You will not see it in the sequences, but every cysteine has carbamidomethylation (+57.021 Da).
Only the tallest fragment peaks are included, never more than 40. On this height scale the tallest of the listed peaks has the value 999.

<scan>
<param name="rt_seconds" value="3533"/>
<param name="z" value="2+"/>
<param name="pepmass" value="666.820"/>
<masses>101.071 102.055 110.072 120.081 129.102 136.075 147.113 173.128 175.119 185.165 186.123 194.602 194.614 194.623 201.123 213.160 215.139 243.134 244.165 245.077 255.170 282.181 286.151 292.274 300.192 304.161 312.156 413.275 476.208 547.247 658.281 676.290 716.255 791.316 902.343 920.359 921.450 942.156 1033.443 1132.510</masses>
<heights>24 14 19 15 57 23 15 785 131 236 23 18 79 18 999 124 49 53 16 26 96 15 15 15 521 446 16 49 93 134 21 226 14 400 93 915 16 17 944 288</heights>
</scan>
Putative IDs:
  SLVIEN[Deamidated]EAGDER, 99%
PTMs: deamidation on N6
Explained intensity: 93%
Cleavages seen: 9 of 11
Precursor neutral mass: 1331.625 Da
Stretches of unproven order: S1-L2, G9-D10
Fragment ions: 102.055 imm. E | 173.128 a(2) | 175.119 y(1) | 185.165 int(LV-CO) | 201.123 b(2) | 213.160 int(LV) | 215.139 int(IE-CO) | 243.134 int(IE) | 245.077 int(EN[Deamidated]) | 282.181 b(3)-H2O | 286.151 y(2)-H2O | 300.192 b(3) | 304.161 y(2) | 413.275 b(4) | 476.208 y(4) | 547.247 y(5) | 658.281 y(6)-H2O | 676.290 y(6) | 791.316 y(7) | 902.343 y(8)-H2O | 920.359 y(8) | 1033.443 y(9) | 1132.510 y(10)

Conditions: In terms of species, the sample is from Homo sapiens. Sample conditions: extract: depleted plasma, basic reversed-phase peptide fraction; fraction: 1. For these spectra the fragmentation method was HCD.